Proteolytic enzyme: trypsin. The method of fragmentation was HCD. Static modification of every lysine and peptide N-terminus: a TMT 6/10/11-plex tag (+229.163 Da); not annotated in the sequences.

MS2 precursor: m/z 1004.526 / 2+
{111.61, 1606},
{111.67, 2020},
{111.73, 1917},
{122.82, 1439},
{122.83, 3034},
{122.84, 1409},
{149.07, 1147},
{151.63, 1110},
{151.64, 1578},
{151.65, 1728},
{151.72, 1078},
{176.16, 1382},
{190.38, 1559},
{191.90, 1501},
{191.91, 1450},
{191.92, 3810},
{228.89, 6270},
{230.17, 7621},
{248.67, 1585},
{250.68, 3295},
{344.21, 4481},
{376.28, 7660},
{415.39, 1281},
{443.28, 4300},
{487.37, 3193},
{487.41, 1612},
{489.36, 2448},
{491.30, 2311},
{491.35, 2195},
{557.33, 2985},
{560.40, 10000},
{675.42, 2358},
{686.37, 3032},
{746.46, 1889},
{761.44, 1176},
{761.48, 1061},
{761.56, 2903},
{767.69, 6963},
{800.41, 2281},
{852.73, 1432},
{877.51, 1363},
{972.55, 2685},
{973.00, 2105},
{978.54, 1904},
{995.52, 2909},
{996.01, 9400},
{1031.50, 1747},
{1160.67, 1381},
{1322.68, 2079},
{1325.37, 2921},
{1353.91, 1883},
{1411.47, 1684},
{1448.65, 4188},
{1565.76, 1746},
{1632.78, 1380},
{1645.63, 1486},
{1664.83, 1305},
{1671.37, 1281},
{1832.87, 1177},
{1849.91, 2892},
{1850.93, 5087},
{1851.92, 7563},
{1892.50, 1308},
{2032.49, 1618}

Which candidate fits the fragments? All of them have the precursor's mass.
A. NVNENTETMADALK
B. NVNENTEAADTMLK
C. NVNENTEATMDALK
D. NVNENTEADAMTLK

Choice A, NVNENTETMADALK. Counting the matched b and y ions gives 17 for A, 12 for B, 15 for C and 12 for D.

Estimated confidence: 99%
Fragment matches: 560.40 y3; 996.01 precursor-NH3++; 376.28 y1; 230.17 whole tag; 344.21 b1; 443.28 b2; 1448.65 b11; 686.37 b4; 557.33 b3; 995.52 precursor-H2O++; 489.36 y2; 675.42 y4; 800.41 b5; 1322.68 y10; 978.54 y7; 746.46 y5; 1565.76 y12; 1632.78 b13; 877.51 y6; 1664.83 y13